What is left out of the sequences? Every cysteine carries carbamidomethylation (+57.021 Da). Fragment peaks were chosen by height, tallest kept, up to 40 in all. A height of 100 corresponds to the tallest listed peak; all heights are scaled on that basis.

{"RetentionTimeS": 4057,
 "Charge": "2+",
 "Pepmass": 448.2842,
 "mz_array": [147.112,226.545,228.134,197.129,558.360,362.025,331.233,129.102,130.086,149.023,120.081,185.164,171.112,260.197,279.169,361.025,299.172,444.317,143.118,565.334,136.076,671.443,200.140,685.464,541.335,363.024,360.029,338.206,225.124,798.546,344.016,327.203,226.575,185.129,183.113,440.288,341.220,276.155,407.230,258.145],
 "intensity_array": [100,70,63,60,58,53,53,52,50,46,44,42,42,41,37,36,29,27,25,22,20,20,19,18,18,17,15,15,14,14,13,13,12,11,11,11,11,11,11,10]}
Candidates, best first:
- (-17.03)-QIIINALK (90%)
- (-17.03)-QIINIALK (5%)
Modified residues: cyclisation to pyroglutamate on the N-terminus | Monoisotopic mass: 894.5539 Da | Precursor error: -0.0 ppm | Share of listed intensity explained: 44% | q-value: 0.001 | Order not fixed by the main ion series: Q1-I2, I4-N5
Fragment assignments (best match): 129.102 = y1-H2O+; 130.086 = y1-NH3+; 147.112 = y1+; 197.129 = a2+; 225.124 = b2+; 260.197 = y2+; 299.172 = int(INA); 331.233 = y3+; 338.206 = b3+; 341.220 = int(IIN); 541.335 = y5-NH3+; 558.360 = y5+; 565.334 = b5+; 671.443 = y6+

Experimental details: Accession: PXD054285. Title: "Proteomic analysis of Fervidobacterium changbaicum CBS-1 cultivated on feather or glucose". The sample is from Fervidobacterium changbaicum. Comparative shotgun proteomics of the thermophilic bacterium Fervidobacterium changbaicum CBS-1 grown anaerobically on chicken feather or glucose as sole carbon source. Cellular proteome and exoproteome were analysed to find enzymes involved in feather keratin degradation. Conditions of this sample: strain: CBS-1; genome: CP026721. The protein sample was treated with trypsin for digestion. Measurements were performed with Orbitrap Exploris 480 as the instrument.